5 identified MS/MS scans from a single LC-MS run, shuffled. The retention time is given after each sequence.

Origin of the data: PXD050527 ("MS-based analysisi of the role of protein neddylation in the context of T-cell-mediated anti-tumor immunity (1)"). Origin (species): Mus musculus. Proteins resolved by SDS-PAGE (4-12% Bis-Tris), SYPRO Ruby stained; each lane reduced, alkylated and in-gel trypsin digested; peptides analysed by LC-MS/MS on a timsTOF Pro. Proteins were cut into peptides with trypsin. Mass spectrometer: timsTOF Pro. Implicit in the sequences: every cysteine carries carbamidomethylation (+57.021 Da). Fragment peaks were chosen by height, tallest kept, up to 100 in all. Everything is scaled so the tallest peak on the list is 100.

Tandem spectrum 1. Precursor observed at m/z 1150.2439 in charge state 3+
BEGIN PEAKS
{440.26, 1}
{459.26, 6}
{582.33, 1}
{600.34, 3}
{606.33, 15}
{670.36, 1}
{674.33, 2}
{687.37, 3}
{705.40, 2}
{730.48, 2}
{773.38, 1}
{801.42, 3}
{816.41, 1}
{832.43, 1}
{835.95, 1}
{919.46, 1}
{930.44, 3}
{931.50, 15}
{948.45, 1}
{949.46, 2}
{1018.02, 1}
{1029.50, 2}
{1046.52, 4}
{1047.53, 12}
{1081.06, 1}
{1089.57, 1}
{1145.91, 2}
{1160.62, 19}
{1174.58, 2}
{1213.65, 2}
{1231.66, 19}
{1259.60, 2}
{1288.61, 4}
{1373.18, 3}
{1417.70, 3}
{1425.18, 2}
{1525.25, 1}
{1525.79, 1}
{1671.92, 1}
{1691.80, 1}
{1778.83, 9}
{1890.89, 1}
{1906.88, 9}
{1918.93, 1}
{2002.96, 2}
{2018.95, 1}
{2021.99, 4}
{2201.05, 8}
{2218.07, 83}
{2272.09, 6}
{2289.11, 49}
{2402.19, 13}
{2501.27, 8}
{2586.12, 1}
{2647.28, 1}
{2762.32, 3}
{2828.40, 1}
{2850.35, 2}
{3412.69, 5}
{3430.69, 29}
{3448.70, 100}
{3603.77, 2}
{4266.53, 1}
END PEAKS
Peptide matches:
1) AAVSASLSNM[Oxidation]VLAPTLQSM[Oxidation]QQNQDPEVFSQPK	0.99
Matched peaks: y4 = 459.26 | y5 = 606.33 | y6 = 705.40 | y8 = 931.50 | y9 = 1046.52 | y10 = 1174.58 | y11 = 1288.61 | y14 = 1691.80 | y15 = 1778.83 | y16 = 1906.88 | y19 = 2218.07 | y20 = 2289.11 | y21 = 2402.19 | y22 = 2501.27 | y24 = 2762.32 | y25++ = 1425.18 | y27++ = 1525.25 | b7 = 600.34 | b8 = 687.37 | b9 = 801.42 | b10 = 948.45 | b11 = 1047.53 | b12 = 1160.62 | b13 = 1231.66 | y7-H2O = 816.41 | y17-NH3 = 2002.96 | y19-NH3 = 2201.05 | y20-NH3 = 2272.09 | y24-NH3++ = 1373.18 | b7-H2O = 582.33 | b10-H2O = 930.44 | b11-H2O = 1029.50 | b13-H2O = 1213.65 | b16-NH3 = 1525.79 | prec = 3448.70 | int PTLQ = 440.26
Eluted at 33.1 min

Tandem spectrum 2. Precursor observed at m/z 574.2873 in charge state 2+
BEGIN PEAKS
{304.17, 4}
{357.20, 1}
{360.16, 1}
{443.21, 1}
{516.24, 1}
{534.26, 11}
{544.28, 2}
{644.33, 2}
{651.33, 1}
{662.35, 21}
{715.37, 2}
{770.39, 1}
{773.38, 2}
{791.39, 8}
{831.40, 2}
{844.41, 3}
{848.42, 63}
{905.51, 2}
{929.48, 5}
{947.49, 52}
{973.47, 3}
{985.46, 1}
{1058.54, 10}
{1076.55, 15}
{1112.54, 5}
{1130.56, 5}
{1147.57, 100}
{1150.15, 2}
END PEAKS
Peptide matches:
1) AEVGEKTEER	0.99
Matched peaks: y2 = 304.17 | y4 = 534.26 | y5 = 662.35 | y6 = 791.39 | y7 = 848.42 | y8 = 947.49 | y9 = 1076.55 | b7 = 715.37 | b8 = 844.41 | b9 = 973.47 | y4-H2O = 516.24 | y6-H2O = 773.38 | y7-NH3 = 831.40 | y8-H2O = 929.48 | y9-H2O = 1058.54 | prec = 1147.57
Eluted at 6.2 min

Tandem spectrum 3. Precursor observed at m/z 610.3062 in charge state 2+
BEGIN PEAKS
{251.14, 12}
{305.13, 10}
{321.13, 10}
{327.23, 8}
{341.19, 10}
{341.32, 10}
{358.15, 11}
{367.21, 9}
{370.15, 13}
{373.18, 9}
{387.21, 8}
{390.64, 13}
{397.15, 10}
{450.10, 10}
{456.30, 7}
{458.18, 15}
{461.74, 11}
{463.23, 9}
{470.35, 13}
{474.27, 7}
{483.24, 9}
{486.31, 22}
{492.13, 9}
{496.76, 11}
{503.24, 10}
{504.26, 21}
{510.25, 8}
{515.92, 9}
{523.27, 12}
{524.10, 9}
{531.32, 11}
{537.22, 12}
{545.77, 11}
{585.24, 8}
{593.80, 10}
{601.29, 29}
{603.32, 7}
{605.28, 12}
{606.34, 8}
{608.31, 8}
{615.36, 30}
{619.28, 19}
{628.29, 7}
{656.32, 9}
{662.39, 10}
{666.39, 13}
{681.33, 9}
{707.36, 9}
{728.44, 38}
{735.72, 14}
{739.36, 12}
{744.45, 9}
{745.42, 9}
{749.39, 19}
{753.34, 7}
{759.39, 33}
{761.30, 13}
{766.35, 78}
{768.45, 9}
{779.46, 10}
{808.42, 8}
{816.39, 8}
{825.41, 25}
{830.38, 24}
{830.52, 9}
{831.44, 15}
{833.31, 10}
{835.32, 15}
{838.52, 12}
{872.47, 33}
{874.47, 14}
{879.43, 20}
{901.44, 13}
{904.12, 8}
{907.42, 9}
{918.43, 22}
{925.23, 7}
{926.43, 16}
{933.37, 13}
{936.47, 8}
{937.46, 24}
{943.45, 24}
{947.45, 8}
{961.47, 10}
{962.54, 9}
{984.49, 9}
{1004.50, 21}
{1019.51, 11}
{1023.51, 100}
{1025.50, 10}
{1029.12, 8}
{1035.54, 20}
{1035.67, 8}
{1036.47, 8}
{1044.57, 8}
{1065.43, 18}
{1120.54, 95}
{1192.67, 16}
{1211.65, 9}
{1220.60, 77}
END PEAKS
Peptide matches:
1) VPSGLFDTNNR	0.90
Matched peaks: y4 = 504.26 | y5 = 619.28 | y6 = 766.35 | y7 = 879.43 | y8 = 936.47 | y9 = 1023.51 | y10 = 1120.54 | b4 = 341.19 | y8-H2O = 918.43 | y9-H2O++ = 503.24 | prec-H2O++ = 601.29
Eluted at 25.0 min

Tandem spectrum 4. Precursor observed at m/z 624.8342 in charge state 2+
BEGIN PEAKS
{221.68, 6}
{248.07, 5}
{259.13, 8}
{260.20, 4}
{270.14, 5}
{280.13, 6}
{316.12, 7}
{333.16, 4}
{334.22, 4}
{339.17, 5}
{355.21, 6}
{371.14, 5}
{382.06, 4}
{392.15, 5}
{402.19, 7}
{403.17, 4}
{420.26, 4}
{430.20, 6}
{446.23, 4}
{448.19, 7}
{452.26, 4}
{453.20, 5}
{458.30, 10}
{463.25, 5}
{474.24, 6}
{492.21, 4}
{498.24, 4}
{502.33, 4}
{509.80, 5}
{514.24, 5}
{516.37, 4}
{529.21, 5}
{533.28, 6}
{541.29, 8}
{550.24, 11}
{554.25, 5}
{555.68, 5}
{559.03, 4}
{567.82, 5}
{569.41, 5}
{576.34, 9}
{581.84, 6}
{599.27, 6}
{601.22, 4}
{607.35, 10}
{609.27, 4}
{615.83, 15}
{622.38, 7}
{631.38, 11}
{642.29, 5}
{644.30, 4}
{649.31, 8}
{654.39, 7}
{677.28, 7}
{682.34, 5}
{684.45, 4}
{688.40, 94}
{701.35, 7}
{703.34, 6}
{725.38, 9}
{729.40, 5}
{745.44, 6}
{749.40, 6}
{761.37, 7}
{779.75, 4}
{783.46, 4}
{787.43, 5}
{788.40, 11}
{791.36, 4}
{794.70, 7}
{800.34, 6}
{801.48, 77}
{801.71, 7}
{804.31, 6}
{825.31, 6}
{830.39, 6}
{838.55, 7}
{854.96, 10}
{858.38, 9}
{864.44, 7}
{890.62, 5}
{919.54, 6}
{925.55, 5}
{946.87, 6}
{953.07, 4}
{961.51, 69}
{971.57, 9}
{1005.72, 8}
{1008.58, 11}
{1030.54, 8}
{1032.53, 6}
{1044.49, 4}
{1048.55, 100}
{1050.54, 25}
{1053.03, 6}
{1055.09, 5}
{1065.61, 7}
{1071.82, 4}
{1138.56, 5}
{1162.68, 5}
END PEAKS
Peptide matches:
1) SLSCLGEELLK	0.99
Matched peaks: y2 = 260.20 | y4 = 502.33 | y5 = 631.38 | y6 = 688.40 | y7 = 801.48 | y8 = 961.51 | y9 = 1048.55 | b4 = 448.19 | y7-H2O = 783.46 | y9-H2O = 1030.54 | b3-H2O = 270.14 | b8-H2O = 858.38 | prec-H2O++ = 615.83 | int SC = 248.07 | int GEE = 316.12 | int LSCL = 474.24
Eluted at 34.5 min

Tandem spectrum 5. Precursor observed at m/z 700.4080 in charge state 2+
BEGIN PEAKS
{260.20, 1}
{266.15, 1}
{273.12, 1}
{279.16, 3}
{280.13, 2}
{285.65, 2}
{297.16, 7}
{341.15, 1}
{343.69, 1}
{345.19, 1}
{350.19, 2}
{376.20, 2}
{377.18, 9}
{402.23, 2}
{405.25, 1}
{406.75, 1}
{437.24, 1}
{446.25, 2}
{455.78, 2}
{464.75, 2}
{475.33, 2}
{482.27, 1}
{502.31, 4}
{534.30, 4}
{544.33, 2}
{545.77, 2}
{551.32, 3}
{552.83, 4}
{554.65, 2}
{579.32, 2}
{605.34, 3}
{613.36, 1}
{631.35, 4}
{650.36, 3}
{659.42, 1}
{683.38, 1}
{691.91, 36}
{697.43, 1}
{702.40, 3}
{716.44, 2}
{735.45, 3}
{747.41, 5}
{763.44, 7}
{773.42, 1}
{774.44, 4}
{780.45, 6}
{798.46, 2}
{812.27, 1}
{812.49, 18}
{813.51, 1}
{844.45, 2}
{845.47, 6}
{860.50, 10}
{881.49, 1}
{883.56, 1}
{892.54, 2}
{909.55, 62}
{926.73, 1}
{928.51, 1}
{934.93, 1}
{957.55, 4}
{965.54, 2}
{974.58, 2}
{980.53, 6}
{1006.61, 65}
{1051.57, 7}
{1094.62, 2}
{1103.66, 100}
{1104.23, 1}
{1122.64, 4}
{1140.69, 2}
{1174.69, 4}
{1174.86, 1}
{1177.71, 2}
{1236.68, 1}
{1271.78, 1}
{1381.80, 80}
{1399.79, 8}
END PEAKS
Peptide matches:
1) QPAPPPPLEAAALK	0.99
Matched peaks: y2 = 260.20 | y8 = 812.49 | y8++ = 406.75 | y9 = 909.55 | y10 = 1006.61 | y11 = 1103.66 | y12 = 1174.69 | b3 = 297.16 | b8 = 798.46 | y7-H2O = 697.43 | y9-NH3 = 892.54 | b3-NH3 = 280.13 | b4-H2O = 376.20 | b4-NH3 = 377.18 | b8-H2O = 780.45 | b10-H2O = 980.53 | b11-H2O = 1051.57 | b13-NH3 = 1236.68 | prec-NH3++ = 691.91 | int PAP = 266.15 | int PPPL = 405.25 | int PLEAA = 482.27 | int PPPPL = 502.31 | int PPLEAA = 579.32 | int PPPLEA = 605.34 | int PPPPLE = 631.35
Eluted at 26.9 min